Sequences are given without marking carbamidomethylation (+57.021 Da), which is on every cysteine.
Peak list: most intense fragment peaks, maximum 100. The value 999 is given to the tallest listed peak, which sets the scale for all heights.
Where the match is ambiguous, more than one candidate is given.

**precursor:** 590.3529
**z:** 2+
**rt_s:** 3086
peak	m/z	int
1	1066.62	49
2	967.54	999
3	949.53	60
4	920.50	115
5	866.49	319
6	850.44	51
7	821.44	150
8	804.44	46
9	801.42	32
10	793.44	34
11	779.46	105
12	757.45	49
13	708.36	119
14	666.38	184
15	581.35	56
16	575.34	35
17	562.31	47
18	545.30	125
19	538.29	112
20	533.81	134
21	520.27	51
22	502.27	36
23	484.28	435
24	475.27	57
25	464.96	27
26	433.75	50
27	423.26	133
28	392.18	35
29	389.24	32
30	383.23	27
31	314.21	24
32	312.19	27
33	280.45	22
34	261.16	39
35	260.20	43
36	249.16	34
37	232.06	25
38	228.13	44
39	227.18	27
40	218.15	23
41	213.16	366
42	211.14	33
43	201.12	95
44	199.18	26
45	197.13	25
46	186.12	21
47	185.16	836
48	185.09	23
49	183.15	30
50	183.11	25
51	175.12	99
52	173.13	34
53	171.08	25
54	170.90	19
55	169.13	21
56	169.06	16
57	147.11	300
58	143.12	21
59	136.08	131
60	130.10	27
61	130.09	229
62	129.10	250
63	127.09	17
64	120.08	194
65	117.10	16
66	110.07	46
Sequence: LVTSLKDYIK 99%
PTMs: none
Chemical formula: C55H94N12O16
Calculated monoisotopic mass: 1178.6911 Da
Intensity explained: 76%
Backbone bonds with an ion: 9 of 9
From protein: Prolyl 4-hydroxylase subunit alpha-1 (P4HA1, P13674)
Location: 38-47
Protein's organism: Homo sapiens
Neutral mass: 1178.691 Da
Annotation:
- y1-H2O, 129.10
- y1-NH3, 130.09
- imm. Y, 136.08
- y1, 147.11
- VT-CO internal, 173.13
- VT-H2O internal, 183.11
- a2, 185.16
- VT internal, 201.12
- b2, 213.16
- y2, 260.20
- b3, 314.21
- b4-H2O, 383.23
- DYI internal, 392.18
- y3, 423.26
- y7++, 433.75
- y8-H2O++, 475.27
- y8++, 484.28
- y4-H2O, 520.27
- y9++, 533.81
- y4, 538.29
- parent-H2O++, 581.35
- y5, 666.38
- b7, 757.45
- y6, 779.46
- y7, 866.49
- b8, 920.50
- y8-H2O, 949.53
- y8, 967.54
- y9, 1066.62

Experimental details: Species sampled: Homo sapiens. Precursors were fragmented using HCD.